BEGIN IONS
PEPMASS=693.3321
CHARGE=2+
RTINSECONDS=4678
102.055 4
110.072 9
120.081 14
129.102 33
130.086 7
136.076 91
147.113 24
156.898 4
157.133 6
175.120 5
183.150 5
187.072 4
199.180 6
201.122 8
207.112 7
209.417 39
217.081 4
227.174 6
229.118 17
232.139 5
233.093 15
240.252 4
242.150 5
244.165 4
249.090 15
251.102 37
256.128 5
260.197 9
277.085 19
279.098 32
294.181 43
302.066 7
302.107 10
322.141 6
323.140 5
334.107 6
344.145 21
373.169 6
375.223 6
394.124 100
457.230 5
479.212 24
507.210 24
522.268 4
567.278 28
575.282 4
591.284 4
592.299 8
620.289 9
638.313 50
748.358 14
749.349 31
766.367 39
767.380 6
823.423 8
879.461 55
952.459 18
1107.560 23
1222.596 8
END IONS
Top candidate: YDDLLQAGTDFK (high, 99%)
Mods: none
Formula: C62H92N14O22
Mass error: -1.0 ppm
Bonds covered: 9 of 11
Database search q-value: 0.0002
Neutral mass: 1384.650 Da
Order taken from the database: G8-D10
Peak annotations:
* 120.08 = immonium F
* 129.10 = y1-H2O
* 130.09 = y1-NH3
* 136.08 = immonium Y
* 147.11 = y1
* 199.18 = internal-LL-CO
* 201.12 = internal-DL-CO
* 217.08 = internal-TD
* 227.17 = internal-LL
* 229.12 = internal-DL
* 242.15 = internal-LQ
* 251.10 = a2
* 279.10 = b2
* 294.18 = y2
* 344.15 = internal-DDL
* 394.12 = b3
* 457.23 = internal-DDLL
* 479.21 = a4
* 507.21 = b4
* 567.28 = y5
* 592.30 = a5
* 620.29 = b5
* 638.31 = y6
* 748.36 = b6
* 749.35 = y7-NH3
* 766.37 = y7
* 879.46 = y8
* 1107.56 = y10
* 1222.60 = y11

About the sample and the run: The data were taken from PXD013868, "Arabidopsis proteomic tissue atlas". Biological source: Arabidopsis thaliana. Sample details: strain: Columbia-0; genotype: wild type. Digestion enzyme: trypsin. Precursors were fragmented using HCD; instrument: Q Exactive HF.